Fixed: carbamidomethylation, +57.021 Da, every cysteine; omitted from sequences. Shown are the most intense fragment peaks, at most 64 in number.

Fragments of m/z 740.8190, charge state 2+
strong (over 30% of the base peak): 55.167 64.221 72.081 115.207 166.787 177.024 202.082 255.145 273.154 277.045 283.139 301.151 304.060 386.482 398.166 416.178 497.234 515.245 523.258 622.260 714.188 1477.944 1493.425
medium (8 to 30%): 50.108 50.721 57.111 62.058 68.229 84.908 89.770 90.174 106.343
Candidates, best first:
1. GGSVDVQSENAM[+15.9949]DR, probability 90%
Theoretical neutral mass: 1479.6260 Da; Error: -1.7 ppm; Bond coverage: 5 of 13; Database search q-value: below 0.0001; Protein: Transaldolase (CNAG_01984, J9VV89); Position in protein: 64-77; Species: Cryptococcus neoformans; Precursor neutral mass: 1479.623 Da; Residues the ladder does not order: G1-S3, Q7-E9, N10-R14
Annotated peaks: 622.260 y5; 202.082 b3; 301.151 b4; 416.178 b5; 515.245 b6; 283.139 b4-H2O; 398.166 b5-H2O; 497.234 b6-H2O; 273.154 a4; 72.081 imm. V

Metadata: Origin (species): Cryptococcus neoformans VNI. Recorded for this sample: strain: clinical isolate 2807 (VNI); material: cytoplasmic protein extract of yeast cells; medium: minimal medium. For digestion, trypsin was used. Spectrometer: Q Exactive HF.